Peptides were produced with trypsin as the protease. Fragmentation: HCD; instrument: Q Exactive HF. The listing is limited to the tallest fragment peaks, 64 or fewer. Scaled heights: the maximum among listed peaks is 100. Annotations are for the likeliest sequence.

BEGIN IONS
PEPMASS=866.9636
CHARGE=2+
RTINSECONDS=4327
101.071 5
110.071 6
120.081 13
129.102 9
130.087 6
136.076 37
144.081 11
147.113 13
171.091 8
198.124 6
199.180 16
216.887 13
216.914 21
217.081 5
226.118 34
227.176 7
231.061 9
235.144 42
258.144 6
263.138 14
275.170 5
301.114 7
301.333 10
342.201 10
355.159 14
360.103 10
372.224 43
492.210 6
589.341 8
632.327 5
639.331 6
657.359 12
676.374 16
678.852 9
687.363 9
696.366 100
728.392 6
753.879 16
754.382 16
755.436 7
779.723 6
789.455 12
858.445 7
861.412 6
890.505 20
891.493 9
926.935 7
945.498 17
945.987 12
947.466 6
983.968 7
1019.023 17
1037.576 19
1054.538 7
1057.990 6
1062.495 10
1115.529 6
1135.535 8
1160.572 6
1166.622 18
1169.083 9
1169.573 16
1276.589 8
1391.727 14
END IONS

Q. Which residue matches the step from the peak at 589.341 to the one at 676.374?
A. The gap is 87.033, which matches serine (S), residue mass 87.032.

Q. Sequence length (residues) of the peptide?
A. Residue count: 15.

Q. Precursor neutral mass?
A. Computed: 1731.913 Da. Method: (m/z − 1.00728) × 2.

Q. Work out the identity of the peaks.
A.
890.505  y8
1037.576  y9
1166.622  y10
754.382  y13^2+i
676.374  y6
753.879  y13^2
199.180  a2
355.159  int. PQE
1391.727  y12
120.081  immonium F
147.113  y1
789.455  y7
342.201  b3
687.363  y12-H2O^2
129.102  y1-H2O
589.341  y5
227.176  b2
858.445  prec-NH3^2
639.331  y11-NH3^2
130.087  y1-NH3
258.144  int. LSG
101.071  immonium Q

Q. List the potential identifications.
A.
* LLDPQEFTLSGTQRK [near certain]